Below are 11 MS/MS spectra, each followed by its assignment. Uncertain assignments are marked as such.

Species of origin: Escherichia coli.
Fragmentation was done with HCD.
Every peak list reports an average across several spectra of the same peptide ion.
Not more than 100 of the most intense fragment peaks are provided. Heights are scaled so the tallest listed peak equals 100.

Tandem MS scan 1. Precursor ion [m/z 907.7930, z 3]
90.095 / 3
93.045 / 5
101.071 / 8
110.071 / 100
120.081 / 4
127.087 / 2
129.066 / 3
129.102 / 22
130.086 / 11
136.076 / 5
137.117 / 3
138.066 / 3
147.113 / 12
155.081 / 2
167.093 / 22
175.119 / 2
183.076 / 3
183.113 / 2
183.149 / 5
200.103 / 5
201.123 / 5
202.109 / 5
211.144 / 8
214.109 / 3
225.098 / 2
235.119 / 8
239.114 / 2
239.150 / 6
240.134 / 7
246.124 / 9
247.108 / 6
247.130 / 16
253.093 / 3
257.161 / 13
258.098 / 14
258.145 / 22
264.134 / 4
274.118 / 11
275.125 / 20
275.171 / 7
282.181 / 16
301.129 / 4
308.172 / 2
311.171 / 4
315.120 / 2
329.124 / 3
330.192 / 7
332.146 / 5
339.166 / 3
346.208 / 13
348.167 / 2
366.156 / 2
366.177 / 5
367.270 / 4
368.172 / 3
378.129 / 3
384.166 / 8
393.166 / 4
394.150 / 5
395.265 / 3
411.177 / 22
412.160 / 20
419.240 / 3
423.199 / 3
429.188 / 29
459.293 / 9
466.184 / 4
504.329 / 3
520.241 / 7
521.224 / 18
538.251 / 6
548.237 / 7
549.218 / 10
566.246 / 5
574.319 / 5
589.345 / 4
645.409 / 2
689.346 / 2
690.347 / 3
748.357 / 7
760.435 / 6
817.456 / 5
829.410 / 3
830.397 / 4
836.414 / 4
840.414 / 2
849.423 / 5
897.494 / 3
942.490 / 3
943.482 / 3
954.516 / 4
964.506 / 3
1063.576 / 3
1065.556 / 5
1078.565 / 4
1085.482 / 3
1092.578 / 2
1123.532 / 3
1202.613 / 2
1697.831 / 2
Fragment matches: 147.113 (y1); 275.171 (y2); 346.208 (y3); 459.293 (y4); 574.319 (y5); 689.346 (y6); 836.414 (y7); 964.506 (y8); 1065.556 (y9); 1202.613 (y10); 1078.565 (y18^2); 429.188 (b3); 566.246 (b4); 943.482 (b15^2); 129.102 (y1-H2O); 130.086 (y1-NH3); 257.161 (y2-H2O); 258.145 (y2-NH3); 274.118 (b2-H2O); 411.177 (b3-H2O); 412.160 (b3-NH3); 548.237 (b4-H2O); 549.218 (b4-NH3); 829.410 (b7-H2O); 830.397 (b7-NH3); 942.490 (b8-H2O); 1123.532 (b18-NH3^2); 101.071 (a1); 264.134 (a2); 538.251 (a4); 183.149 (int. PL-CO); 200.103 (int. AQ); 211.144 (int. PL); 235.119 (int. HP); 239.114 (int. HT); 247.130 (int. HH-CO); 275.125 (int. HH); 282.181 (int. PLA); 301.129 (int. YH); 332.146 (int. H(cam)H); 366.177 (int. HLD); 378.129 (int. FDD); 395.265 (int. PLAI); 419.240 (int. HPLA); 423.199 (int. LDH(cam)); 645.409 (int. PLAIHL); 110.071 (imm. H); 120.081 (imm. F); 136.076 (imm. Y)
Interpretation: QYHHPLAIHLDH(cam)HTKFDDIAQK (low, 45%) or QYHHPLAIH(cam)LDHHTKFDDIAQK (low, 40%) or QYHHPLAIHLDHH(cam)TKFDDIAQK (very low, 5%) or QYHHPLAIHLD(cam)HHTKFDDIAQK (very low, 5%)
The site of the modification is ambiguous.
From protein: D-tagatose-1,6-bisphosphate aldolase subunit GatY (gatY, P0C8J6)

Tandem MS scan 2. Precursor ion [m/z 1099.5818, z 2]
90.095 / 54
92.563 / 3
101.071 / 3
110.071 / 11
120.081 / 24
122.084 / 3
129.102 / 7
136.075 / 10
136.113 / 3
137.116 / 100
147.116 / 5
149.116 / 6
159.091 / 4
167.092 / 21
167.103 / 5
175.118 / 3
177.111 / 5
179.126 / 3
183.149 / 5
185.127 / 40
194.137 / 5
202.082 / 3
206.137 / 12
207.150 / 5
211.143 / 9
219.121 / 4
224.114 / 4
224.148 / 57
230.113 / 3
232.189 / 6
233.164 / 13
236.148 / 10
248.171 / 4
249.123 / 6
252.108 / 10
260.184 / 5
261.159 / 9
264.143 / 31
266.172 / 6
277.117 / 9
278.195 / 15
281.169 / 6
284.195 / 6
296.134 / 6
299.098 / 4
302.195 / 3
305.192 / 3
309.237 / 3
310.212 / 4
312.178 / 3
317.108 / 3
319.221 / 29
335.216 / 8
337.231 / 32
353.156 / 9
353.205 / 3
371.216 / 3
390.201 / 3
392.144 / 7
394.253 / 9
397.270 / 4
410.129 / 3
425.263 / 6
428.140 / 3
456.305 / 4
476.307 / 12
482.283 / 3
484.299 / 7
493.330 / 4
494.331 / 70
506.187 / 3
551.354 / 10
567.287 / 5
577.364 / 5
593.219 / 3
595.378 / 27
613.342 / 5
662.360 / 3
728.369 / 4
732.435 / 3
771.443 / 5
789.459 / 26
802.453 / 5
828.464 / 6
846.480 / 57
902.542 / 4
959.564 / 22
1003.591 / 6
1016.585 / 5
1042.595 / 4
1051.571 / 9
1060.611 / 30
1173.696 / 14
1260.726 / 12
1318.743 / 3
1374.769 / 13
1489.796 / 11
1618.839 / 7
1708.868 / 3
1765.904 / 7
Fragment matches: 662.360 (b5); 110.071 (imm. H); 120.081 (imm. F)
Interpretation: SKIFE(cam)DNSLTIGH(cam)TPLVR(cam) (very low, 25%) or SK(cam)IFEDNSLTIGH(cam)TPLVR(cam) (very low, 15%) or SKIFED(cam)NSLTIGH(cam)TPLVR(cam) (very low, 5%)
The site of the modification is ambiguous.

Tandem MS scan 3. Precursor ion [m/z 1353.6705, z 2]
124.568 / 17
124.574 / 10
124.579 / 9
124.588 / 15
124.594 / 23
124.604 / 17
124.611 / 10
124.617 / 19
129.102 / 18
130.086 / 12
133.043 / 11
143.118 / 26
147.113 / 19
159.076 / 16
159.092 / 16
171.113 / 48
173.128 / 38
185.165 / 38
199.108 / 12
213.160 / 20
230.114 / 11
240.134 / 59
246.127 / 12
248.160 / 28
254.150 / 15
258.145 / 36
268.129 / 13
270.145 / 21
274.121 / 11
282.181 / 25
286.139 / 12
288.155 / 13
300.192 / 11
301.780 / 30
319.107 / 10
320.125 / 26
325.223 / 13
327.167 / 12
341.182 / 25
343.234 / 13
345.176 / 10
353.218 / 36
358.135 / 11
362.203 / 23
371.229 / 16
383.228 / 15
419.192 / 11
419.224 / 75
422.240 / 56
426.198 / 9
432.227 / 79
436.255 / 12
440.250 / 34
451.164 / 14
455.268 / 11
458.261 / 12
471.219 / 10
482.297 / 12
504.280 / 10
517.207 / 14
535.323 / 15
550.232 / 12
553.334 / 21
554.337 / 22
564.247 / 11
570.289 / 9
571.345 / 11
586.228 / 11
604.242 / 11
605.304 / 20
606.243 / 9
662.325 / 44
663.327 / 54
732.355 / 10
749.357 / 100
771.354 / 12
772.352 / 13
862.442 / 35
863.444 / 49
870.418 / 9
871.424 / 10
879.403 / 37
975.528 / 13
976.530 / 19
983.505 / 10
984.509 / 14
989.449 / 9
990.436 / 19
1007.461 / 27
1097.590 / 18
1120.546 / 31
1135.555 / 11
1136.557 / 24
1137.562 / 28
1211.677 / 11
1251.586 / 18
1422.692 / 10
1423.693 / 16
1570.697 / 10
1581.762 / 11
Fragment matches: 147.113 (y1); 248.160 (y2); 362.203 (y3); 419.224 (y4); 605.304 (y5); 662.325 (y6); 749.357 (y7); 862.442 (y8); 975.528 (y9); 1135.555 (y10); 171.113 (b2); 371.229 (b4); 458.261 (b5); 571.345 (b6); 129.102 (y1-H2O); 130.086 (y1-NH3); 345.176 (y3-NH3); 254.150 (b3-H2O); 353.218 (b4-H2O); 440.250 (b5-H2O); 553.334 (b6-H2O); 143.118 (a2); 343.234 (a4); 230.114 (int. AGT); 240.134 (int. ISG-H2O); 258.145 (int. ISG); 270.145 (int. TVS-H2O); 282.181 (int. VSL-H2O); 288.155 (int. TVS); 300.192 (int. VSL); 319.107 (int. SC(cam)A); 133.043 (imm. C(cam)); 159.092 (imm. W)
Interpretation: VATVSLPRSC(cam)AAAGTEC(cam)LISGWGNTK (high, 99%)
Theoretical neutral mass: 2705.3265 Da
Explained intensity: 41%
Bonds covered: 14 of 25

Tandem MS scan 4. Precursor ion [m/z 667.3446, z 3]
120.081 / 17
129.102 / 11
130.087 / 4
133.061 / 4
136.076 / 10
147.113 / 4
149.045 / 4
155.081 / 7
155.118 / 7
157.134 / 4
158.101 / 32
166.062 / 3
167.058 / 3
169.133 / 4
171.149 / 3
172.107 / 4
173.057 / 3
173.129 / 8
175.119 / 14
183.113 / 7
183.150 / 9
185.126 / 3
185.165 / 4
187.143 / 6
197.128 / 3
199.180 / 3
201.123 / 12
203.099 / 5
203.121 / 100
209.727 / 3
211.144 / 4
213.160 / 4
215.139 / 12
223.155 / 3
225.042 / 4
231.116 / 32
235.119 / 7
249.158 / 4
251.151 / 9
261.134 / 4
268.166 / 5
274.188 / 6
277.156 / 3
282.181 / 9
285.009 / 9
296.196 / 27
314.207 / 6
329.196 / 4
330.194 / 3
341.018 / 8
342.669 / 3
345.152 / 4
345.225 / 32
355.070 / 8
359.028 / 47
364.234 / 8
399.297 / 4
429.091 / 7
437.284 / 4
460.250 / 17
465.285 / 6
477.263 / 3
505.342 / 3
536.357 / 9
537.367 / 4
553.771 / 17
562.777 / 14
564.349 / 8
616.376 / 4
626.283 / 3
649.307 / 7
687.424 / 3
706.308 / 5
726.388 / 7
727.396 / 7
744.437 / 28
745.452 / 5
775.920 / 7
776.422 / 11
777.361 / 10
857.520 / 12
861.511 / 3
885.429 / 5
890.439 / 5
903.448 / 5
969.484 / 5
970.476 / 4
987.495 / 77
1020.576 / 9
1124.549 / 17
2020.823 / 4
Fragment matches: 175.119 (y1); 345.225 (y3); 460.250 (y4); 706.308 (y6); 777.361 (y7); 890.439 (y8); 987.495 (y9); 1124.549 (y10); 562.777 (y10^2); 345.152 (y6-NH3^2); 969.484 (y9-H2O); 970.476 (y9-NH3); 553.771 (y10-H2O^2); 183.113 (b2-CH4SO); 282.181 (b3-CH4SO); 364.234 (int. LIH)
Interpretation: M(ox)VVT(hexnac)LIHPIAMDDGLR (fairly high, 95%)
Theoretical neutral mass: 1999.0118 Da
Explained intensity: 27%
Bonds covered: 8 of 15

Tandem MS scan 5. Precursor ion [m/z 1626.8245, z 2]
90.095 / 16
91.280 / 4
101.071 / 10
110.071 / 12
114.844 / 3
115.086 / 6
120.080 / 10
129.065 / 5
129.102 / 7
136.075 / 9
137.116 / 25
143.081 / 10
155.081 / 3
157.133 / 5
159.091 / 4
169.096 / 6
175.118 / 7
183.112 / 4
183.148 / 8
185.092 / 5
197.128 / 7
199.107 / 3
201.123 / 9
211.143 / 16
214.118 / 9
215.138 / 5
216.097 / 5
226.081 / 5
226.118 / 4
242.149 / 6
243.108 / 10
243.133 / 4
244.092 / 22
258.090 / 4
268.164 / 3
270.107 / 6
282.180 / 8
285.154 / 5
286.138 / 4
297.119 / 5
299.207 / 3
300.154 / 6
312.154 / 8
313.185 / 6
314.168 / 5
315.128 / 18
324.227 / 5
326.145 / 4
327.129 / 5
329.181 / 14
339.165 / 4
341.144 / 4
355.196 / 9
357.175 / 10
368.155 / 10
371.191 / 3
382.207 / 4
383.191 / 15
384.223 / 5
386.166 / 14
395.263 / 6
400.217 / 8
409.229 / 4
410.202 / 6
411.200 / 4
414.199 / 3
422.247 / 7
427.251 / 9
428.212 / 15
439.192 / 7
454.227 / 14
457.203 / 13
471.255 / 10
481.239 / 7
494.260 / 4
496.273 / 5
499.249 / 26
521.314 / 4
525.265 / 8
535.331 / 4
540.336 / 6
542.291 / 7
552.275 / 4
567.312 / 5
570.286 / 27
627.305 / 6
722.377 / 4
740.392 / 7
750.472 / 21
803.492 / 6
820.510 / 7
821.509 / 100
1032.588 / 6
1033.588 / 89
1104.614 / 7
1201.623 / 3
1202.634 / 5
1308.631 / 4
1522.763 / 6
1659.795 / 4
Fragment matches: 129.065 (b2); 244.092 (b3); 357.175 (b4); 428.212 (b5); 499.249 (b6); 570.286 (b7); 740.392 (b9); 226.081 (b3-H2O); 339.165 (b4-H2O); 410.202 (b5-H2O); 481.239 (b6-H2O); 552.275 (b7-H2O); 722.377 (b9-H2O); 101.071 (a2); 216.097 (a3); 329.181 (a4); 400.217 (a5); 471.255 (a6); 542.291 (a7)
Interpretation: AGDIAAAIGLK(cam)DVTTGDTLC(cam)DPDAPIILE(cam)R(cam) (very low, 10%) or AGDIAAAIGLK(cam)DVTTGDTLC(cam)DPD(cam)APIILER(cam) (very low, 10%) or AGDIAAAIGLK(cam)DVTTGDTLC(cam)D(cam)PDAPIILER(cam) (very low, 10%) or AGDIAAAIGLK(cam)DVTTGD(cam)TLC(cam)DPDAPIILER(cam) (very low, 5%)
The site of the modification is ambiguous.

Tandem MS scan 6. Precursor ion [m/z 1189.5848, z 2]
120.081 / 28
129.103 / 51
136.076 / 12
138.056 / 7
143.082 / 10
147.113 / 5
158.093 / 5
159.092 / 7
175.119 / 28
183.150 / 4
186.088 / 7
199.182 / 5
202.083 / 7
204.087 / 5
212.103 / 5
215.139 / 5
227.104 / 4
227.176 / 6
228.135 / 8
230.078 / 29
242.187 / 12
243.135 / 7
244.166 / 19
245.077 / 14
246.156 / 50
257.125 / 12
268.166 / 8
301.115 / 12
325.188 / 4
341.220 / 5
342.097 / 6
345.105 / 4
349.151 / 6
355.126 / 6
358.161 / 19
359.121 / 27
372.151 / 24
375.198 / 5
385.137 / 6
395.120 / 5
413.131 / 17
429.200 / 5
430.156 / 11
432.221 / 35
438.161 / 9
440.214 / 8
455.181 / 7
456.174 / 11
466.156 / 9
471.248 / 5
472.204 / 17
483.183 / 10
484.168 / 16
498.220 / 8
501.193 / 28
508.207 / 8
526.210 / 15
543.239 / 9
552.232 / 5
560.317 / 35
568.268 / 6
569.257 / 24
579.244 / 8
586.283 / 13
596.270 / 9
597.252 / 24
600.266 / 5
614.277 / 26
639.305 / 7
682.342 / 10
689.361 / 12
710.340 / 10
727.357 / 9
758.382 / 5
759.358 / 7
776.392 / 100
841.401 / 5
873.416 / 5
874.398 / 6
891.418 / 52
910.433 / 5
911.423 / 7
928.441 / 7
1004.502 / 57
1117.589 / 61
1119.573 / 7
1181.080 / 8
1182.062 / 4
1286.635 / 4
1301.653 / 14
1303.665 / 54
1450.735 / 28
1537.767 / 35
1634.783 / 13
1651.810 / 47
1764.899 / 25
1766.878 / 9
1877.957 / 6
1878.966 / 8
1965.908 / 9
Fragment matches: 175.119 (y1); 246.156 (y2); 375.198 (y3); 432.221 (y4); 560.317 (y5); 689.361 (y6); 776.392 (y7); 891.418 (y8); 1004.502 (y9); 1117.589 (y10); 1303.665 (y11); 1450.735 (y12); 1537.767 (y13); 1651.810 (y14); 1764.899 (y15); 143.082 (b2); 257.125 (b3); 372.151 (b4); 501.193 (b5); 614.277 (b6); 727.357 (b7); 841.401 (b8); 928.441 (b9); 158.093 (y1-NH3); 758.382 (y7-H2O); 759.358 (y7-NH3); 873.416 (y8-H2O); 874.398 (y8-NH3); 1286.635 (y11-NH3); 1634.783 (y14-NH3); 355.126 (b4-NH3); 483.183 (b5-H2O); 484.168 (b5-NH3); 596.270 (b6-H2O); 597.252 (b6-NH3); 710.340 (b7-NH3); 910.433 (b9-H2O); 586.283 (a6); 1181.080 (precursor-NH3^2); 186.088 (int. AN); 199.182 (int. LL-CO); 202.083 (int. NS); 215.139 (int. D(me)L-CO); 227.176 (int. LL); 228.135 (int. LN); 230.078 (int. ND); 243.135 (int. D(me)L); 245.077 (int. DD(me)); 301.115 (int. AND); 341.220 (int. LLN); 349.151 (int. NSF); 358.161 (int. DD(me)L); 359.121 (int. NDD(me)); 430.156 (int. ANDD(me)); 471.248 (int. DD(me)LL); 472.204 (int. NDD(me)L); 120.081 (imm. F); 159.092 (imm. W)
Interpretation: AANDD(me)LLNSFWLLDSEKGEAR (high, 98%)
Theoretical neutral mass: 2377.1550 Da
Explained intensity: 74%
Bonds covered: 19 of 20
From protein: Autonomous glycyl radical cofactor (grcA, P68066)

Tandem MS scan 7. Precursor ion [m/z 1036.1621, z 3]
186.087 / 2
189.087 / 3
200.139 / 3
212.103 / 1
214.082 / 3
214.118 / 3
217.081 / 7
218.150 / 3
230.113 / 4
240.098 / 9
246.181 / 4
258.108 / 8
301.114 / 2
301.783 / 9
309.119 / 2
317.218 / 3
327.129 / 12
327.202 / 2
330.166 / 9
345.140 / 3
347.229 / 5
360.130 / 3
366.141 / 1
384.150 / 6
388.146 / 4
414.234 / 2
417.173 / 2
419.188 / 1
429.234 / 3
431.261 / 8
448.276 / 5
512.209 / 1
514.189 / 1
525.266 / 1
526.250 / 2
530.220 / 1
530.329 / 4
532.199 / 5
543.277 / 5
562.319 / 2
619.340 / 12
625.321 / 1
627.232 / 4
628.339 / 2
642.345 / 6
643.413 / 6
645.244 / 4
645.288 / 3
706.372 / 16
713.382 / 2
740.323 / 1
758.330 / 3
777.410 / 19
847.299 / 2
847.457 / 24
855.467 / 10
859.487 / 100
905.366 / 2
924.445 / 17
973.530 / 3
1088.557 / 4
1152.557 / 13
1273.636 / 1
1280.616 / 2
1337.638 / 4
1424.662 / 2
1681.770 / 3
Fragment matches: 246.181 (y2); 347.229 (y3); 448.276 (y4); 562.319 (y5); 619.340 (y6); 706.372 (y7); 777.410 (y8); 924.445 (y9); 1152.557 (y11); 1280.616 (y12); 1337.638 (y13); 1424.662 (y14); 973.530 (y10-CH4SO); 1088.557 (y11-CH4SO); 1273.636 (y13-CH4SO); 301.114 (int. GQD); 388.146 (int. SGQD)
Interpretation: AVLMMFFPQLAM(ox)AAGSSGQDLM(ox)ASGNTTVK (low, 40%) or AVLMM(ox)FFPQLAMAAGSSGQDLM(ox)ASGNTTVK (very low, 25%) or AVLM(ox)MFFPQLAMAAGSSGQDLM(ox)ASGNTTVK (very low, 25%)
The site of the modification is ambiguous.
From protein: Pilin (traA, P04737)

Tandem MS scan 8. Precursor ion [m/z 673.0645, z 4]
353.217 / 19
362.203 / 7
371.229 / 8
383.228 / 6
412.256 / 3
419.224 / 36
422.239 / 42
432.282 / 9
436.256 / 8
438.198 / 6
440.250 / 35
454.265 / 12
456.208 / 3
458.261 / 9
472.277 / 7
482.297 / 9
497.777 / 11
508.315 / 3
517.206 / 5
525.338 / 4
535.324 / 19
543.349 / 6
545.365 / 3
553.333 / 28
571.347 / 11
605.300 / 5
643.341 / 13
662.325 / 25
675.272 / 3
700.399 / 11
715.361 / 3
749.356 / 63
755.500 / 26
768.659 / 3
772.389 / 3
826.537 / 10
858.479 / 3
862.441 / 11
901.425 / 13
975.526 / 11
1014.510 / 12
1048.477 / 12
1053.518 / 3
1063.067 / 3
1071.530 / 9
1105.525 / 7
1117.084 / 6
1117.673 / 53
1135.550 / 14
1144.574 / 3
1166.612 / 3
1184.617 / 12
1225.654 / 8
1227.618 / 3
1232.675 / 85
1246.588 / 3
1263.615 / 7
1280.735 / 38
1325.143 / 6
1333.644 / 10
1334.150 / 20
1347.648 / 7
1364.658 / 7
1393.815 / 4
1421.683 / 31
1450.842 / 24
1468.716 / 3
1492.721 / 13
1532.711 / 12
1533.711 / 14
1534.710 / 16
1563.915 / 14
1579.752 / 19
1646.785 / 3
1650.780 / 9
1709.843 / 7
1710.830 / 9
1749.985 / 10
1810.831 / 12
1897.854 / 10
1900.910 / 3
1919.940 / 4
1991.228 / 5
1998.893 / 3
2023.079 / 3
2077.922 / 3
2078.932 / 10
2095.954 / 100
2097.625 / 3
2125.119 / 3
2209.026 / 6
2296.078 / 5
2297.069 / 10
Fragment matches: 362.203 (y3); 419.224 (y4); 605.300 (y5); 662.325 (y6); 749.356 (y7); 862.441 (y8); 975.526 (y9); 1135.550 (y10); 1263.615 (y11); 1364.658 (y12); 1421.683 (y13); 1492.721 (y14); 1579.752 (y15); 1650.780 (y16); 371.229 (b4); 458.261 (b5); 571.347 (b6); 1246.588 (y11-NH3); 353.217 (b4-H2O); 440.250 (b5-H2O); 553.333 (b6-H2O); 543.349 (a6)
Interpretation: VASISLPT(ph)SCASAGTQC(cam)LISGWGNTK (low, 45%) or VASISLPTS(ph)CASAGTQC(cam)LISGWGNTK (low, 45%) or VASISLPTSCAS(ph)AGTQC(cam)LISGWGNTK (very low, 5%)
The site of the modification is ambiguous.

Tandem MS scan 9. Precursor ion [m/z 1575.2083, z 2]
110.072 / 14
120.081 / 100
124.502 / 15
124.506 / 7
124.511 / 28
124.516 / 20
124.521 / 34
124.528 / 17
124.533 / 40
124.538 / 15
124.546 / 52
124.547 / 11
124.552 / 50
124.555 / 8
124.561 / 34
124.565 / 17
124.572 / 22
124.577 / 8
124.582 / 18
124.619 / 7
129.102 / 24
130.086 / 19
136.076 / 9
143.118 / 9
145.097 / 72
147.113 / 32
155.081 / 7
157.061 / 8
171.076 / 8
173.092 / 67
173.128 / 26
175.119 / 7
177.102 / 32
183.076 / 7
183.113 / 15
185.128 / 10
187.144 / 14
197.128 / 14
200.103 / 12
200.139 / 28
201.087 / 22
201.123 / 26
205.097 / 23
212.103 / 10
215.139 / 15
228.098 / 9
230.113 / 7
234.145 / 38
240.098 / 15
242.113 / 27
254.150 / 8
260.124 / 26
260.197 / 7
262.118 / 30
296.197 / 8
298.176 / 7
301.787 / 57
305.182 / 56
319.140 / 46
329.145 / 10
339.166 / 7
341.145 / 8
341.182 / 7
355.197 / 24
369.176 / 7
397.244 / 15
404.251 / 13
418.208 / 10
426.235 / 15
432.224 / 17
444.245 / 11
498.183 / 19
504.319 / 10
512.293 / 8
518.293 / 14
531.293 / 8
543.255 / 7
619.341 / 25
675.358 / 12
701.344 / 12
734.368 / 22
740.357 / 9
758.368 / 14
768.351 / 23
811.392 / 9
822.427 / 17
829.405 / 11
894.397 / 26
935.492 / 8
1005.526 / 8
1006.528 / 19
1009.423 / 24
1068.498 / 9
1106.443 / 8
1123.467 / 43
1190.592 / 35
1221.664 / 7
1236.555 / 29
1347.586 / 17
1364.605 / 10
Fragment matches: 147.113 (y1); 234.145 (y2); 305.182 (y3); 404.251 (y4); 518.293 (y5); 619.341 (y6); 734.368 (y7); 894.397 (y8); 1009.423 (y9); 1123.467 (y10); 1236.555 (y11); 1364.605 (y12); 173.092 (b2); 260.124 (b3); 444.245 (b5); 701.344 (b7); 758.368 (b8); 829.405 (b9); 129.102 (y1-H2O); 130.086 (y1-NH3); 1106.443 (y10-NH3); 1347.586 (y12-NH3); 155.081 (b2-H2O); 242.113 (b3-H2O); 355.197 (b4-H2O); 426.235 (b5-H2O); 740.357 (b8-H2O); 811.392 (b9-H2O); 145.097 (a2); 212.103 (int. GAT-H2O); 230.113 (int. GAT); 319.140 (int. GFN); 329.145 (int. AQE); 418.208 (int. VGFN); 432.224 (int. GFNI); 120.081 (imm. F)
Interpretation: TASLAQEGATSS(ph)AVGFNIQLNDC(cam)DTNVASK (very low, 35%) or TASLAQEGAT(ph)SSAVGFNIQLNDC(cam)DTNVASK (very low, 35%) or TASLAQEGATS(ph)SAVGFNIQLNDC(cam)DTNVASK (very low, 25%)
The site of the modification is ambiguous.
From protein: Type-1 fimbrial protein, A chain (fimA, P04128)

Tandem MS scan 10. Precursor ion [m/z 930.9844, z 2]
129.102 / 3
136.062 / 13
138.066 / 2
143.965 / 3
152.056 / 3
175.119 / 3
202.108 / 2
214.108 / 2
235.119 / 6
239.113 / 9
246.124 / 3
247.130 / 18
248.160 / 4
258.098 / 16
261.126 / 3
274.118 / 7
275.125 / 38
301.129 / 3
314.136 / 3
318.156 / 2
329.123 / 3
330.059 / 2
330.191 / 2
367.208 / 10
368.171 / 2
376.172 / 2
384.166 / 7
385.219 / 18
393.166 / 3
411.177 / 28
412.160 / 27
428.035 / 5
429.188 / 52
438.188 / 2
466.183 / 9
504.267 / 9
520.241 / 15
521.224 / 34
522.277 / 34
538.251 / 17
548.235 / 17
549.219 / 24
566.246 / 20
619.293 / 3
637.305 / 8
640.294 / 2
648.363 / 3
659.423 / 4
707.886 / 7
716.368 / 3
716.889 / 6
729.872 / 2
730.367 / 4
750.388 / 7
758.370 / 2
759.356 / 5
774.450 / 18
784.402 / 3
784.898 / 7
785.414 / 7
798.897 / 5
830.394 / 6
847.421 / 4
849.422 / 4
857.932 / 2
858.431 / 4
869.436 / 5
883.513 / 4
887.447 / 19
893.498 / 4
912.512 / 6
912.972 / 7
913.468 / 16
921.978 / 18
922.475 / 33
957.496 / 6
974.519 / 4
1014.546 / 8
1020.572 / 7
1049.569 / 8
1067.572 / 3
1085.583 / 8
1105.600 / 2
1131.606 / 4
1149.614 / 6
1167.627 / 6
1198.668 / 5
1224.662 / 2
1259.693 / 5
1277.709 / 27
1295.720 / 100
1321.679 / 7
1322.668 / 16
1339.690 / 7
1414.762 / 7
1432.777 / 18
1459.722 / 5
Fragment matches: 248.160 (y2); 385.219 (y3); 522.277 (y4); 637.305 (y5); 750.388 (y6); 887.447 (y7); 1014.546 (y8); 1085.583 (y9); 1198.668 (y10); 1295.720 (y11); 648.363 (y11^2); 1432.777 (y12); 716.889 (y12^2); 429.188 (b3); 566.246 (b4); 847.421 (b7); 974.519 (b8); 1224.662 (b10); 1339.690 (b11); 857.932 (b14^2); 129.102 (y1-H2O); 367.208 (y3-H2O); 504.267 (y4-H2O); 619.293 (y5-H2O); 869.436 (y7-H2O); 1067.572 (y9-H2O); 1277.709 (y11-H2O); 1414.762 (y12-H2O); 707.886 (y12-H2O^2); 274.118 (b2-H2O); 411.177 (b3-H2O); 412.160 (b3-NH3); 548.235 (b4-H2O); 549.219 (b4-NH3); 758.370 (b6-H2O); 759.356 (b6-NH3); 830.394 (b7-NH3); 957.496 (b8-NH3); 1321.679 (b11-H2O); 1322.668 (b11-NH3); 1459.722 (b12-NH3); 729.872 (b12-H2O^2); 730.367 (b12-NH3^2); 798.897 (b13-NH3^2); 849.422 (b14-NH3^2); 538.251 (a4); 921.978 (precursor-H2O^2); 922.475 (precursor-NH3^2); 235.119 (int. HP); 239.113 (int. HT); 247.130 (int. HH-CO); 275.125 (int. HH); 301.129 (int. YH); 376.172 (int. HHT); 438.188 (int. YHH); 659.423 (int. PLAI(me)HL); 858.431 (b14^2 13C)
Interpretation: QYHHPLAI(me)HLDHHTK (high, 99%)
Theoretical neutral mass: 1859.9543 Da
Explained intensity: 74%
Bonds covered: 12 of 14
From protein: D-tagatose-1,6-bisphosphate aldolase subunit GatY (gatY, P0C8J6)

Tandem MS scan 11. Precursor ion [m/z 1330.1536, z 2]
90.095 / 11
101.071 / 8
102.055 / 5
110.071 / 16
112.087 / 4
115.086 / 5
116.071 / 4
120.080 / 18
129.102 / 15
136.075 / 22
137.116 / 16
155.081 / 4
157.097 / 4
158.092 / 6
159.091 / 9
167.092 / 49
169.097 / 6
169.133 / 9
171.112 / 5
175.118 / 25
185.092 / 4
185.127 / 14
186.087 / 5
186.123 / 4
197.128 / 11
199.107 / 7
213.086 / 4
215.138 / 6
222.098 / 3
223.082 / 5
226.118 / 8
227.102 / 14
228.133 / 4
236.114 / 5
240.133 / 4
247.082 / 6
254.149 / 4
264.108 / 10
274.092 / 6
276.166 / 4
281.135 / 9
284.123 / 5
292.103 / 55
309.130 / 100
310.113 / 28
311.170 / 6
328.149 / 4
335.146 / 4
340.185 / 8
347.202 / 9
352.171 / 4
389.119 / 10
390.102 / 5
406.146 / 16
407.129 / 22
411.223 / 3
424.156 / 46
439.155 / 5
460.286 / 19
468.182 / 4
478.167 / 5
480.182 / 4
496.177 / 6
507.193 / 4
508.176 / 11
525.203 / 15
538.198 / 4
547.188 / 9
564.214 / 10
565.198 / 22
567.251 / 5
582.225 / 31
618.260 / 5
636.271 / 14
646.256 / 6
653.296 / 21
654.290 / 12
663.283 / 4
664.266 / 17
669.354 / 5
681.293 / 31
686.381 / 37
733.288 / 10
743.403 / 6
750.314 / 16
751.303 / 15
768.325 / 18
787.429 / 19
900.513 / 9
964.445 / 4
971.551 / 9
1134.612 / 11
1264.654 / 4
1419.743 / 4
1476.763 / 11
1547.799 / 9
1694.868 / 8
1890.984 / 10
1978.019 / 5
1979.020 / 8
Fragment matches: 175.118 (y1); 276.166 (y2); 347.202 (y3); 460.286 (y4); 686.381 (y6); 787.429 (y7); 900.513 (y8); 971.551 (y9); 1134.612 (y10); 1419.743 (y13); 1476.763 (y14); 1547.799 (y15); 1694.868 (y16); 1890.984 (y18); 1978.019 (y19); 310.113 (b2); 158.092 (y1-NH3); 669.354 (y6-NH3); 292.103 (b2-H2O); 407.129 (b3-H2O); 508.176 (b4-H2O); 565.198 (b5-H2O); 664.266 (b6-H2O); 751.303 (b7-H2O); 186.087 (int. AGG); 328.149 (int. TPE); 340.185 (int. PEI); 411.223 (int. PEIA); 102.055 (imm. E); 110.071 (imm. H); 112.087 (imm. R-NH3); 120.080 (imm. F); 136.075 (imm. Y); 1979.020 (y19 13C)
Interpretation: (cm)-NHDTGVSPVFAGGVEYAITPEIATR (high, 99%)
Theoretical neutral mass: 2658.2926 Da
Explained intensity: 39%
Bonds covered: 16 of 24
From protein: Outer membrane protein A (ompA, P0A910)